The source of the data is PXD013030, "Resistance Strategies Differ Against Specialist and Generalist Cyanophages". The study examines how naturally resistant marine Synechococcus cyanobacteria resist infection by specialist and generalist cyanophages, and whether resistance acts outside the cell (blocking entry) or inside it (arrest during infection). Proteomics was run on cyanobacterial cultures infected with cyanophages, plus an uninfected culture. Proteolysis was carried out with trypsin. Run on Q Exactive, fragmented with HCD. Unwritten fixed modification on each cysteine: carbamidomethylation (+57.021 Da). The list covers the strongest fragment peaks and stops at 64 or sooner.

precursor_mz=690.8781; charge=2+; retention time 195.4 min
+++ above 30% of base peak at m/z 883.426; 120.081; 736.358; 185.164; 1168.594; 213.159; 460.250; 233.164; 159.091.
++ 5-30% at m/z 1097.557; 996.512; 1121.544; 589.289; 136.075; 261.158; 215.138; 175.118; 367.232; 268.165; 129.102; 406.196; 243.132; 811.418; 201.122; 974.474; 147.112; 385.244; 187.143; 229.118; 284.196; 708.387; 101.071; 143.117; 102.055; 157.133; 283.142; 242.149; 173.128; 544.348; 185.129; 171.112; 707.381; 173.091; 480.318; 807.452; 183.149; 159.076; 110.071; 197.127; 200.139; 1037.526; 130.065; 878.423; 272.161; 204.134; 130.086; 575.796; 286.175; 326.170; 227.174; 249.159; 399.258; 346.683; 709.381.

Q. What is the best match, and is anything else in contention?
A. LVATLFFEPSTR, 0.99

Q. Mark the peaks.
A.
y7	883.426
imm. F	120.081
y6	736.358
a2	185.164
y10	1168.594
b2	213.159
y4	460.250
LF-CO internal	233.164
y9	1097.557
y8	996.512
y5	589.289
LF internal	261.158
TL internal	215.138
y1	175.118
b4-H2O	367.232
ATL-H2O internal	268.165
b4	385.244
TL-CO internal	187.143
b3	284.196
VA-CO internal	143.117
imm. E	102.055
VA internal	171.112
AT internal	173.091
b5-H2O	480.318
TL-H2O internal	197.127
VAT internal	272.161
y10-H2O++	575.796
ATL internal	286.175

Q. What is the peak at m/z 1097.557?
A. For m/z 1097.557, the assignment is y9: the last 9 residues (TLFFEPSTR), charge 1+.

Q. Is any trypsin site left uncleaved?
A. No, none.

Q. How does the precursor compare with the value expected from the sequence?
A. Since the calculated m/z is 690.8797, the error works out to -2.4 ppm.

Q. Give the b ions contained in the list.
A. b2, b3 and b4.